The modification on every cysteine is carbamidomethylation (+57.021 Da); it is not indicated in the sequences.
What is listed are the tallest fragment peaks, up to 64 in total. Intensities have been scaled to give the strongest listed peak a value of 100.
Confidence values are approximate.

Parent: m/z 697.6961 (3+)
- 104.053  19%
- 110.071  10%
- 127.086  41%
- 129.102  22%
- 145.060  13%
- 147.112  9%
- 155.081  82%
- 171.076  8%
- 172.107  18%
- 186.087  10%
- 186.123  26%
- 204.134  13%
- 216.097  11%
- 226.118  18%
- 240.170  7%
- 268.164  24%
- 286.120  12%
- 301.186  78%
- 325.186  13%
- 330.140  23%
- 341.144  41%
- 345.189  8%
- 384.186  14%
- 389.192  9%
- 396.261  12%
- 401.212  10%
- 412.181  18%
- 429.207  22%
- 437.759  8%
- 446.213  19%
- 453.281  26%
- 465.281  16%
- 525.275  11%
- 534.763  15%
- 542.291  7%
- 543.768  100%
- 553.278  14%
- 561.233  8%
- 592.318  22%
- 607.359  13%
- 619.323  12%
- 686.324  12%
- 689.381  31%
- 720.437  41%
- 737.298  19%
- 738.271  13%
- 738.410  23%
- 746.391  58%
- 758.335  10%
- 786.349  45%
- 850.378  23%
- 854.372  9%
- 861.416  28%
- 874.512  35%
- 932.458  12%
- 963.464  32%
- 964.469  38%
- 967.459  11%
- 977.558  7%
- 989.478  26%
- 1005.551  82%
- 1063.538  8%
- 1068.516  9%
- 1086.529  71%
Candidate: GPLGKPGLPGMPGADGPPGHPGK
Match probability: 99%
Other candidates: none in contention
PTMs: none; Calculated mass: 2090.0731 Da; Backbone bonds with an ion: 17 of 22; Source protein: Collagen alpha-1(V) chain (COL5A1, P20908); Position in protein: 745-767; Protein's organism: Homo sapiens; Neutral mass: 2090.066 Da; Stretches of unproven order: G1-P2, P6-G7, P9-G10, P18-H20
Peak identities:
- 104.053  19% [M immonium]
- 110.071  10% [H immonium]
- 127.086  41% [a2]
- 129.102  22% [y1-H2O]
- 145.060  13% [unassigned]
- 147.112  9% [y1]
- 155.081  82% [b2]
- 171.076  8% [unassigned]
- 172.107  18% [unassigned]
- 186.087  10% [unassigned]
- 186.123  26% [y2-H2O]
- 204.134  13% [y2]
- 216.097  11% [unassigned]
- 226.118  18% [int. PGA]
- 240.170  7% [a3]
- 268.164  24% [b3]
- 286.120  12% [int. PGM]
- 301.186  78% [y3]
- 325.186  13% [b4]
- 330.140  23% [unassigned]
- 341.144  41% [int. PGAD]
- 345.189  8% [y7^2]
- 384.186  14% [unassigned]
- 389.192  9% [int. PPGH]
- 396.261  12% [int. PLGK]
- 401.212  10% [unassigned]
- 412.181  18% [unassigned]
- 429.207  22% [unassigned]
- 437.759  8% [b10^2]
- 446.213  19% [int. PGHPG]
- 453.281  26% [b5]
- 465.281  16% [unassigned]
- 525.275  11% [unassigned]
- 534.763  15% [y12-H2O^2]
- 542.291  7% [unassigned]
- 543.768  100% [y12^2]
- 553.278  14% [int. PGLPGM]
- 561.233  8% [unassigned]
- 592.318  22% [y6]
- 607.359  13% [b7]
- 619.323  12% [unassigned]
- 686.324  12% [y15^2]
- 689.381  31% [unassigned]
- 720.437  41% [b8]
- 737.298  19% [unassigned]
- 738.271  13% [unassigned]
- 738.410  23% [unassigned]
- 746.391  58% [y8]
- 758.335  10% [unassigned]
- 786.349  45% [unassigned]
- 850.378  23% [unassigned]
- 854.372  9% [unassigned]
- 861.416  28% [y9]
- 874.512  35% [b10]
- 932.458  12% [y10]
- 963.464  32% [unassigned]
- 964.469  38% [b22-NH3^2]
- 967.459  11% [unassigned]
- 977.558  7% [a11]
- 989.478  26% [y11]
- 1005.551  82% [b11]
- 1063.538  8% [unassigned]
- 1068.516  9% [y12-H2O]
- 1086.529  71% [y12]

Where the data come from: The specimen is from Homo sapiens. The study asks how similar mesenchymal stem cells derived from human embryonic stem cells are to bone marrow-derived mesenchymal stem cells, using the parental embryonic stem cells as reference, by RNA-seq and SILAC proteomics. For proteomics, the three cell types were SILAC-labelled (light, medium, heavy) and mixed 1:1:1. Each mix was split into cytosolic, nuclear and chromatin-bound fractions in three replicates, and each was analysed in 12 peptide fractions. The sample: material: cultured cells; method: SILAC triplex (light, medium, heavy), Q Exactive HCD DDA; mixed cell types: embryonic stem cells, embryonic stem cell-derived MSC, bone marrow-derived MSC; extract: nuclear protein fraction; fraction: 12. Digest: trypsin. Peptide fragmentation: HCD.